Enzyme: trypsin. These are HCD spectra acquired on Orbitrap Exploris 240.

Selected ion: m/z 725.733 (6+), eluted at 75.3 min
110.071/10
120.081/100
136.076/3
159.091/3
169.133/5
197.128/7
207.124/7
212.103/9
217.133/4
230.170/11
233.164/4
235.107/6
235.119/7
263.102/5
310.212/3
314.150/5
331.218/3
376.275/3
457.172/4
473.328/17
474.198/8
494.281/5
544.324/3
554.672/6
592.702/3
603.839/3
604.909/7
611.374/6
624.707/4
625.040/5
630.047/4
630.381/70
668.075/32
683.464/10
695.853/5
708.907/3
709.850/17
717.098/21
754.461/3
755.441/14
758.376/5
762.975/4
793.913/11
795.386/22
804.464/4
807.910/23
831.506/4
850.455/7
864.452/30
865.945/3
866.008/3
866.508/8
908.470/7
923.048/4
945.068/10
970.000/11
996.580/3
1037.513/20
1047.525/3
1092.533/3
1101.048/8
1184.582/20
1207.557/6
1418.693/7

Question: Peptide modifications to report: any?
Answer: Yes, list a TMT 6/10/11-plex tag on the N-terminus, carbamidomethylation on C23, a TMT 6/10/11-plex tag on K27 and a TMT 6/10/11-plex tag on K31.

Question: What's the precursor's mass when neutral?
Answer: That works out to 4348.354 Da: (m/z − 1.00728) × 6.

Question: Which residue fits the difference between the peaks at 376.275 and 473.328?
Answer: gap=97.053; residue=proline (P); residue mass=97.053

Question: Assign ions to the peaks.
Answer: 110.071 H immonium, 120.081 F immonium, 136.076 Y immonium, 159.091 W immonium, 169.133 int PV-CO, 197.128 int PV, 207.124 int PH-CO, 212.103 int PN, 230.170 whole tag, 235.107 int FD-CO, 235.119 int PH, 263.102 int FD, 310.212 int PVL, 331.218 b1, 376.275 y1, 473.328 y2, 474.198 int PNFD, 494.281 b2, 544.324 int PHPVL, 554.672 y10+++, 604.909 y7++, 611.374 y12+++, 630.381 y13+++, 668.075 y14+++, 683.464 y4, 709.850 b9++, 717.098 y15+++, 754.461 y9-NH3++, 755.441 y16+++, 758.376 b10++, 762.975 y9++, 795.386 b4, 804.464 y17+++, 807.910 b11++, 831.506 y10++, 864.452 b12++, 908.470 b5, 945.068 y13++, 970.000 b14++, 1037.513 b6, 1092.533 b16-NH3++, 1101.048 b16++, 1184.582 b7, 1418.693 b9

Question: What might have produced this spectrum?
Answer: (+229.16)-TYWDLEFPHPVLPNFDFIGGLHC(+57.02)RPAK(+229.16)PLPK(+229.16)
Confidence: 99%